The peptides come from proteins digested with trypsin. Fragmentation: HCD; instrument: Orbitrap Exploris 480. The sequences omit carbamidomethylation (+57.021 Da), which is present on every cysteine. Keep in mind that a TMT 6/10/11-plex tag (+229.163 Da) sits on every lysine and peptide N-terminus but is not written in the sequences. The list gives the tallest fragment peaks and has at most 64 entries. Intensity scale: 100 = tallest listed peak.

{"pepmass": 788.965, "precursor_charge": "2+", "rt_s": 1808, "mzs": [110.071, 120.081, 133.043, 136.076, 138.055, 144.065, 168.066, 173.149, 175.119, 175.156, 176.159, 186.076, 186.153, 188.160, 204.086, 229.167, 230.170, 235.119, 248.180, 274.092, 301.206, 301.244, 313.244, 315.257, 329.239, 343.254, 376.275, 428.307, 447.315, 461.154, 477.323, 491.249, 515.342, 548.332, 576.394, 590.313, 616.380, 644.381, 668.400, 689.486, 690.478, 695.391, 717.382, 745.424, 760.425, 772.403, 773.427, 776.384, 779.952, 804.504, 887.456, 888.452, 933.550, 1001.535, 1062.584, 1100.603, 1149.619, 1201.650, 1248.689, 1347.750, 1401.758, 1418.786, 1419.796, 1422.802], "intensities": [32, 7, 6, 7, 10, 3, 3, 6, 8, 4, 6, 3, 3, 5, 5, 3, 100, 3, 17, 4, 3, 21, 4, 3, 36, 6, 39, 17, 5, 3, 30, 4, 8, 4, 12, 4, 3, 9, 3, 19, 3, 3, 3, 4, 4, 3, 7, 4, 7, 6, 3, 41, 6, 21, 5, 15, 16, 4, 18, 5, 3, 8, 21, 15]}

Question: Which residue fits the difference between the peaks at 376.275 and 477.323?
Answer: The gap equals 101.048 and corresponds to threonine (T), which has a residue mass of 101.048.

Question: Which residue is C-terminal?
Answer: Lysine (K).

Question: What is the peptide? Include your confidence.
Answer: VVSEEDLVTK
Confidence: 99%

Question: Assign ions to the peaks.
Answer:
tag ion	230.17
b6	888.45
y1	376.28
b1	329.24
y2	477.32
b7	1001.54
a1	301.24
y9	1248.69
b2	428.31
y8	1149.62
b8	1100.60
y3	576.39
b4	644.38
b3	515.34
b5	773.43
p-H2O^2	779.95
y6	933.55
y5	804.50
y7	1062.58
b9	1201.65
internal-SEED	461.15